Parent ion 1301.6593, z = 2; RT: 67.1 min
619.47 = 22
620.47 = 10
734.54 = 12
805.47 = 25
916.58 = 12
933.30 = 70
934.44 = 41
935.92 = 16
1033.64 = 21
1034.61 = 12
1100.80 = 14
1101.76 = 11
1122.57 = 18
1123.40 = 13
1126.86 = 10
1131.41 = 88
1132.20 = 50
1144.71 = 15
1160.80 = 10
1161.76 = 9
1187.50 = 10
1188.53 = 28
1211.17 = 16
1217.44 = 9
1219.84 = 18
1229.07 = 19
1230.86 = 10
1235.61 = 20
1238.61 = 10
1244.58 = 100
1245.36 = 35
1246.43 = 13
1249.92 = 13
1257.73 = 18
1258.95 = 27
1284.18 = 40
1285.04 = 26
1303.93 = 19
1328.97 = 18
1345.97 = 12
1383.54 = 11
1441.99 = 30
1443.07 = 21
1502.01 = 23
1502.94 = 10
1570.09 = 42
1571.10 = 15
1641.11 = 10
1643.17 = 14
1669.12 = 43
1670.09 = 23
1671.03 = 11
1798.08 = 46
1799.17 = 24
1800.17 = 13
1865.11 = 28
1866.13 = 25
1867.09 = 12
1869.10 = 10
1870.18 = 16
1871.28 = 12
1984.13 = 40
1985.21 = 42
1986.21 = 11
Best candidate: DLLPALDSFERALQVEADNEQTK, probability 99%
Modifications: none
Formula: C112H180N30O41
Calculated mass: 2601.2922 Da
Precursor mass error: +4.5 ppm
Backbone bonds with an ion: 12 of 22
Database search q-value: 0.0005
Source protein: Protein GrpE (grpE, P15874)
Protein positions: 88-110
Neutral mass: 2601.304 Da
Order not shown by the fragments: P4-D7, S8-E10, N19-K23
Ions assigned: 619.47 [y5], 620.47 [y5 M+1], 734.54 [y6], 805.47 [y7], 916.58 [y8-H2O], 933.30 [y16^2], 1033.64 [y9], 1034.61 [y9 M+1], 1131.41 [y20^2], 1144.71 [y10-NH3], 1244.58 [y22^2], 1257.73 [b11], 1328.97 [b12], 1345.97 [y12], 1441.99 [b13], 1443.07 [b13 M+1], 1502.01 [y13], 1502.94 [y13 M+1], 1570.09 [b14], 1571.10 [b14 M+1], 1669.12 [b15], 1670.09 [b15 M+1], 1798.08 [b16], 1799.17 [b16 M+1], 1865.11 [y16], 1866.13 [y16 M+1], 1869.10 [b17], 1984.13 [b18], 1985.21 [b18 M+1]

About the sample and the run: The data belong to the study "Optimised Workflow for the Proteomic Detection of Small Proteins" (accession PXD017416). Source species: Bacillus subtilis subsp. subtilis str. 168. Conditions of this sample: strain: 168 trp+; material: cells (intracellular proteins); extract: Lys-C digest; method: LTQ Orbitrap Elite, CID. Spectra were acquired by CID fragmentation. MS2 resolution: low (0.5 m/z tolerance).